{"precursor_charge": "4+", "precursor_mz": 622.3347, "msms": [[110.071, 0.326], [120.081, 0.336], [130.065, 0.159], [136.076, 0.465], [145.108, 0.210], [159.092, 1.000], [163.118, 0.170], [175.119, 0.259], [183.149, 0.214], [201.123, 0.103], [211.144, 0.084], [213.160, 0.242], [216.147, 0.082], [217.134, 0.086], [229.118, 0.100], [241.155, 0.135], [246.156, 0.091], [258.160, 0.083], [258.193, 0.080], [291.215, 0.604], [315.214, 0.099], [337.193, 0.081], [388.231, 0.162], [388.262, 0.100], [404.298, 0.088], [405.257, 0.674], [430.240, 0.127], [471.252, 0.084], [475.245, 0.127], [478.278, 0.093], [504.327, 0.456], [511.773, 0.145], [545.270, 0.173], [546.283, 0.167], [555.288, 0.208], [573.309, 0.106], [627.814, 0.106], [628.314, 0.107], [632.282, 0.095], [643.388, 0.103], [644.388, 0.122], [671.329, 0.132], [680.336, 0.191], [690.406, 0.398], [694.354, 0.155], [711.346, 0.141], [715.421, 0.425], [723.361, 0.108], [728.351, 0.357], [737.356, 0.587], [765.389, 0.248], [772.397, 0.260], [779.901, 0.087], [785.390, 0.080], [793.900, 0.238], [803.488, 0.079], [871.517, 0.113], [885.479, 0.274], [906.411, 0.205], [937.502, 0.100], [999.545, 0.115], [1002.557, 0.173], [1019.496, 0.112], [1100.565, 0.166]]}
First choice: (+144.10)-AVDDLNLHSYSNLPIWVNK(+144.10)
P(correct): 0.99
Runners-up: none found
PTMs: an iTRAQ 4-plex tag on the N-terminus and an iTRAQ 4-plex tag on K19 | Chemical formula: C108[13C]6H176N28[15N]2O32 | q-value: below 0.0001 | Source protein: Cytoplasmic dynein 1 heavy chain 1 (Dync1h1, Q9JHU4) | Residues: 882-900 | Taxon: Mus musculus | Observed mass: 2485.310 Da | Residues whose order the peaks leave open: L5-N6, Y10-S11
Peak assignments: 110.071 immonium H, 136.076 immonium Y, 145.108 whole tag, 159.092 immonium W, 183.149 int. LP-CO, 201.123 int. DL-CO, 211.144 int. LP, 216.147 b1+, 229.118 int. DL, 291.215 y1+, 315.214 b2+, 337.193 y4-NH3++, 388.231 y2-NH3+, 405.257 y2+, 430.240 b3+, 478.278 int. LNLH, 504.327 y3+, 511.773 b8++, 545.270 b4+, 546.283 b9-H2O++, 555.288 b9++, 627.814 b10-H2O++, 628.314 b10-H2O++ M+1, 671.329 b11-H2O++, 680.336 b11++, 690.406 y4+, 728.351 b12-H2O++, 737.356 b12++, 772.397 b6+, 785.390 b13-NH3++, 793.900 b13++, 803.488 y5+, 885.479 b7+

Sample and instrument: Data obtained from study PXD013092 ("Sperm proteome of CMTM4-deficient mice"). Biological source: Mus musculus. Cmtm4 knockout mice made by CRISPR-Cas9 show male infertility. Sperm proteins from pooled knockout and wild-type mice were compared by iTRAQ-labelled quantitative proteomics. Sample details: material: sperm; itraq mix: Cmtm4 knockout and wild type. Digestion protease: trypsin. Note that the instrument was Q Exactive.